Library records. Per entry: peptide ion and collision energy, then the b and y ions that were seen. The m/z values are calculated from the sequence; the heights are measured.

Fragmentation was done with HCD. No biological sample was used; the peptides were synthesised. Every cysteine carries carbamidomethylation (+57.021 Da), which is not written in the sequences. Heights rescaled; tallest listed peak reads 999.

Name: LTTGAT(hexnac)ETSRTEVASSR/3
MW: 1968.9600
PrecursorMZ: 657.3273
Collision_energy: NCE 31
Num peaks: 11
175.119 40 y1
215.139 140 b2
420.220 10 y4
519.289 30 y5
547.283 60 y10^2
648.331 70 y6
763.868 250 y12^2
799.387 130 y13^2
827.898 549 y14^2
878.421 999 y15^2
928.945 240 y16^2

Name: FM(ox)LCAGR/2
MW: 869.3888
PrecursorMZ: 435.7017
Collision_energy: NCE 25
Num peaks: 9
175.119 20 y1
232.140 70 y2
295.111 290 b2
303.178 120 y3
362.167 80 y6^2
408.195 70 b3
463.208 390 y4
576.292 999 y5
723.328 150 y6

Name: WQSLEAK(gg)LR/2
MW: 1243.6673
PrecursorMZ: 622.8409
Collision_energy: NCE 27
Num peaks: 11
175.119 40 y1
288.203 40 y2
315.145 240 b2
402.177 50 b3
529.801 10 y8^2
530.341 40 y3
601.378 130 y4
730.421 160 y5
843.505 140 y6
930.537 999 y7
1058.595 80 y8

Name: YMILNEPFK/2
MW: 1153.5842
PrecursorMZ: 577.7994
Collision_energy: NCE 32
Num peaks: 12
147.113 90 y1
294.181 80 y2
295.111 519 b2
391.234 719 y3
408.195 60 b3
520.277 70 y4
521.279 20 b4
634.320 310 y5
635.322 70 b5
747.404 639 y6
860.488 999 y7
991.528 210 y8

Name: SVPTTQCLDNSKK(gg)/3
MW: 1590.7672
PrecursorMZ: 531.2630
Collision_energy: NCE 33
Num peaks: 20
187.108 360 b2
261.156 10 y1
295.666 10 y4^2
353.180 10 y5^2
389.251 140 y2
476.283 220 y3
489.737 20 y7^2
553.767 30 y8^2
590.326 330 y4
604.290 80 y9^2
654.814 80 y10^2
666.317 40 b12^2
703.341 999 y11^2
705.353 539 y5
774.345 10 b7
818.437 230 y6
978.467 270 y7
1106.526 80 y8
1207.574 180 y9
1308.621 70 y10

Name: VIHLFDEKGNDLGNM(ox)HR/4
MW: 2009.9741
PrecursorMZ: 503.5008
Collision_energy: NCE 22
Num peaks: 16
213.160 77 b2
315.642 38 y5^2
350.219 115 b3
372.185 192 y6^2
429.535 461 y11^3
515.230 154 y9^2
516.900 77 y13^3
554.595 192 y14^3
579.278 38 y10^2
600.281 999 y15^3
630.278 77 y5
634.817 269 b11^2
637.976 77 y16^3
725.398 307 b6
774.847 38 y13^2
854.441 38 b7

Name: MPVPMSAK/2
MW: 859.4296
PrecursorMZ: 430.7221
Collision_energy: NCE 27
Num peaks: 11
147.113 70 y1
229.101 90 b2
267.141 50 y5^2
305.182 60 y3
316.675 20 y6^2
328.169 190 b3
365.202 320 y7^2
436.222 20 y4
533.275 999 y5
632.344 230 y6
729.396 609 y7